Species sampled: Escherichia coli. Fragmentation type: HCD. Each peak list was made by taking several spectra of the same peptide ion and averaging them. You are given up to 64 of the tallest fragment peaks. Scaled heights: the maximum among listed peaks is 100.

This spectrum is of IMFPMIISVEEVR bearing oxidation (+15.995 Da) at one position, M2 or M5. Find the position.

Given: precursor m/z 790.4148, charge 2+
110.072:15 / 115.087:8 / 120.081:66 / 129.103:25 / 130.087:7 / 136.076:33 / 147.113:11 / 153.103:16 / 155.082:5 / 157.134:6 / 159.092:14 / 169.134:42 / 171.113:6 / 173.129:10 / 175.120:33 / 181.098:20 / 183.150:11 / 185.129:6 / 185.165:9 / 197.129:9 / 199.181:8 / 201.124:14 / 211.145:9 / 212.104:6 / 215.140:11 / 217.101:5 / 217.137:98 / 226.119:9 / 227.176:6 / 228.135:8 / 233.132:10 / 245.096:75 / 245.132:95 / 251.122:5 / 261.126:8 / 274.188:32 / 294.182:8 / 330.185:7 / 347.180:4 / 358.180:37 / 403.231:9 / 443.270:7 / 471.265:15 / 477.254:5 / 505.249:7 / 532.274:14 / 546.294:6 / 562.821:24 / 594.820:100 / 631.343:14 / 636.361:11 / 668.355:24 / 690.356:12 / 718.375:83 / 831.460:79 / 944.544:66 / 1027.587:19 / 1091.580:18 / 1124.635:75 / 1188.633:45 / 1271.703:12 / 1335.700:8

Localized to M5: IMFPM[Oxidation]IISVEEVR. b2 at 245.132, y10²⁺ at 594.820 and y10 at 1188.633 can be explained by M5 but not by M2.

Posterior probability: 0.99
Matched peaks: 120.081 [immonium F]; 173.129 [int(IS-CO)]; 175.120 [y1]; 199.181 [int(II-CO)]; 201.124 [int(IS)]; 217.101 [int(PM[Oxidation]-CO)]; 217.137 [a2]; 227.176 [int(II)]; 233.132 [int(M[Oxidation]I-CO)]; 245.096 [int(PM[Oxidation])]; 245.132 [b2]; 261.126 [int(M[Oxidation]I)]; 274.188 [y2]; 358.180 [int(PM[Oxidation]I)]; 403.231 [y3]; 471.265 [int(PM[Oxidation]II)]; 505.249 [int(FPM[Oxidation]I)]; 532.274 [y4]; 546.294 [y9²⁺]; 562.821 [y10-CH4SO²⁺]; 594.820 [y10²⁺]; 631.343 [y5]; 636.361 [y11-CH4SO²⁺]; 668.355 [y11²⁺]; 718.375 [y6]; 831.460 [y7]; 944.544 [y8]; 1027.587 [y9-CH4SO]; 1091.580 [y9]; 1124.635 [y10-CH4SO]; 1188.633 [y10]; 1271.703 [y11-CH4SO]; 1335.700 [y11]